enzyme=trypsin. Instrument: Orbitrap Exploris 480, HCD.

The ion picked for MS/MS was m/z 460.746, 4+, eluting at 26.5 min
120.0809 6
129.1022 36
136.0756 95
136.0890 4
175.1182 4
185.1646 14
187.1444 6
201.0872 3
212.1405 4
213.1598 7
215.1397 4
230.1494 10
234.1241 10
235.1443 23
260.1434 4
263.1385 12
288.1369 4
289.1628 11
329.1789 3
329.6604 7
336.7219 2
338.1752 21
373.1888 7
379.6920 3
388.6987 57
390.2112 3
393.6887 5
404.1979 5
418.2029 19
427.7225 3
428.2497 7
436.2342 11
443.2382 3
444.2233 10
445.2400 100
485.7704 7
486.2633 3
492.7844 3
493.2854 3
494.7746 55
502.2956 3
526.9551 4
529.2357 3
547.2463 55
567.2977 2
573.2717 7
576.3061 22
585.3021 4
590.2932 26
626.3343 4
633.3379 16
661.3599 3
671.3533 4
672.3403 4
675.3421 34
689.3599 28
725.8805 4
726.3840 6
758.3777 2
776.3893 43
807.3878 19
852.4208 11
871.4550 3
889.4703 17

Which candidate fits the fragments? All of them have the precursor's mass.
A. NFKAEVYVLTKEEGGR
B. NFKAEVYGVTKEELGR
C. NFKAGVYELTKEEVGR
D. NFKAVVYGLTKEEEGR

NFKAEVYVLTKEEGGR (A). b and y ion matches: 18 for A, 9 for B, 5 for C and 4 for D.

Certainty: secure, 99%
Explained peaks:
120.0809: Imm-F
136.0756: Imm-Y
175.1182: y1
185.1646: int. VL-28
187.1444: int. LT-28
201.0872: int. AE
212.1405: int. TK-18
213.1598: int. VL
215.1397: int. LT
230.1494: int. TK
234.1241: a2
235.1443: int. VY-28
263.1385: int. VY
289.1628: y3
329.1789: int. KAE
329.6604: y6-17^2
338.1752: y6^2
373.1888: b3-17
379.6920: y7-18^2
388.6987: y7^2
390.2112: b3
418.2029: y4
428.2497: int. KAEV
436.2342: y8-18^2
443.2382: b4-18
444.2233: b4-17
445.2400: y8^2
485.7704: y9-18^2
486.2633: y9-17^2
494.7746: y9^2
526.9551: y14^3
529.2357: y5-18
547.2463: y5
567.2977: y10-18^2
573.2717: b5-17
576.3061: y10^2
590.2932: b5
671.3533: b6-18
672.3403: b6-17
675.3421: y6
689.3599: b6
725.8805: y13^2
726.3840: y13^2 M+1
758.3777: y7-18
776.3893: y7
852.4208: b7
871.4550: y8-18
889.4703: y8